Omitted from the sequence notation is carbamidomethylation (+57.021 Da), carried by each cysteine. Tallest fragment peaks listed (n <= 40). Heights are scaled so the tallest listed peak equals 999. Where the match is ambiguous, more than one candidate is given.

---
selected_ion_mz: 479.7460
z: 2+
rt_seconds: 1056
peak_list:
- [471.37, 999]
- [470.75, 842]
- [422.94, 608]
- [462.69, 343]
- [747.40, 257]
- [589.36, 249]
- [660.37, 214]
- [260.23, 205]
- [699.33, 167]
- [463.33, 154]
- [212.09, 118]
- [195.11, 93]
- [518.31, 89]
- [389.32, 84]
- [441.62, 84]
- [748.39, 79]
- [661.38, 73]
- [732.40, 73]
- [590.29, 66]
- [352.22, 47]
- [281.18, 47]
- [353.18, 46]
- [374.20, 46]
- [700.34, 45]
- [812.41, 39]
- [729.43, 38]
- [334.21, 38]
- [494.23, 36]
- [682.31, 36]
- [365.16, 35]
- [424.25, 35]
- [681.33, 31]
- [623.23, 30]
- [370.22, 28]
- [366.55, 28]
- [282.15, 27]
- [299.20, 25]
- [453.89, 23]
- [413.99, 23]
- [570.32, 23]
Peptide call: NPSAAEELK [confident]
Chemical formula: C40H67N11O16
Cleavages seen: 8 of 8
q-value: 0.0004
Measured neutral mass: 957.477 Da
Fragment assignments: precursor-H2O^2 at 470.75; y8^2 at 422.94; y7 at 747.40; y5 at 589.36; y6 at 660.37; y2 at 260.23; b7 at 699.33; b2 at 212.09; b2-NH3 at 195.11; y4 at 518.31; y3 at 389.32; y7 iso1 at 748.39; y6 iso1 at 661.38; y5 iso1 at 590.29; b4-H2O at 352.22; b3-H2O at 281.18; y7^2 at 374.20; b7 iso1 at 700.34; b8 at 812.41; y7-H2O at 729.43; b7-NH3 at 682.31; b5-NH3 at 424.25; b7-H2O at 681.33; b4 at 370.22; b3 at 299.20; b6 at 570.32

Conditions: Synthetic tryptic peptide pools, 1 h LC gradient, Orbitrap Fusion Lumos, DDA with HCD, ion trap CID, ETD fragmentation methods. Experimental condition: run type: standard; material: synthetic tryptic peptide pool. Fragmentation was carried out by CID. The fragment scans are low resolution (about ±0.5 m/z). Source: synthetic peptides.